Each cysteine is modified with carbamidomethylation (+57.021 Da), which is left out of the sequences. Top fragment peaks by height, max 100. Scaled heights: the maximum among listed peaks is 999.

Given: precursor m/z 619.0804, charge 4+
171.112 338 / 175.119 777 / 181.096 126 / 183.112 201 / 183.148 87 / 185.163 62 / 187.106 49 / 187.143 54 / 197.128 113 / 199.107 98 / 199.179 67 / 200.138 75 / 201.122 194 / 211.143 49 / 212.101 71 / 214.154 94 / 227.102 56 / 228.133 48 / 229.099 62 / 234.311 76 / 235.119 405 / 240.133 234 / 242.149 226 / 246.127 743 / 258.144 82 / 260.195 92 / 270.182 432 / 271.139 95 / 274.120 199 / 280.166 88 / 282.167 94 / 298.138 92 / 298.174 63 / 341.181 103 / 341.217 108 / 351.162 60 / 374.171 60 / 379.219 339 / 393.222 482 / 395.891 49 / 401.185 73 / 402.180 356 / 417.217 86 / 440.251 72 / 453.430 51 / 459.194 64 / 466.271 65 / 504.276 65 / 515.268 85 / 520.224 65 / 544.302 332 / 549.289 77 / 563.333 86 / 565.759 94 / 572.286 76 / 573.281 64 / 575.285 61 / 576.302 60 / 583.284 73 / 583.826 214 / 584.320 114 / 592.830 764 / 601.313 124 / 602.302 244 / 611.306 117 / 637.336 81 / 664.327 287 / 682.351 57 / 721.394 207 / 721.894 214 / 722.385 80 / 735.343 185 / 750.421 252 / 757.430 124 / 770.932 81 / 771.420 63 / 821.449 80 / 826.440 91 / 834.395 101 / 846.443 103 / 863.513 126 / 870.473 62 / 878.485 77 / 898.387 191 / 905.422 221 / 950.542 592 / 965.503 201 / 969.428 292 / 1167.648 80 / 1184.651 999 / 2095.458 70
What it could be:
1. CLQIGYPTVASVPHSIINGYKR (0.99)
Elemental formula: C111H177N31O31S
Cleavages seen: 16 of 21
From protein: Large ribosomal subunit protein uL10 (RPLP0, P05388)
Species: Homo sapiens
Order not fixed by the main ion series: C1-L2, A10-V12, N18-G19, Y20-K21
Marked peaks: {"1184.651": "y10", "175.119": "y1", "592.830": "y10++", "246.127": "a2", "950.542": "y8", "235.119": "int. PH", "402.180": "b3", "171.112": "int. IG", "544.302": "y9++", "750.421": "y6", "240.133": "int. VAS-H2O", "242.149": "int. LQ", "583.826": "y10-H2O++", "721.894": "y13++ isotope", "721.394": "y13++", "183.112": "int. TV-H2O", "274.120": "b2", "201.122": "int. TV", "735.343": "b6", "181.096": "int. PT-H2O", "863.513": "y7", "584.320": "y10-NH3++", "197.128": "int. VP", "341.217": "int. IIN", "199.107": "int. PT", "214.154": "int. LQ-CO", "280.166": "int. PTV-H2O", "515.268": "b4", "258.144": "int. VAS", "637.336": "y5", "770.932": "y14++", "1167.648": "y10-NH3", "821.449": "y15++", "572.286": "b5", "200.138": "int. IN-CO", "466.271": "y3", "298.174": "int. PTV", "187.106": "int. SV", "228.133": "int. IN"}

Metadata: In terms of species, the sample is from Homo sapiens. The sample: material: lung tissue; clinical group: lung squamous cell carcinoma tumor; method: label-free LC-MS/MS, Q Exactive, basic reversed-phase fractionation; fraction: bRPLC fraction 08. Fragmented using HCD.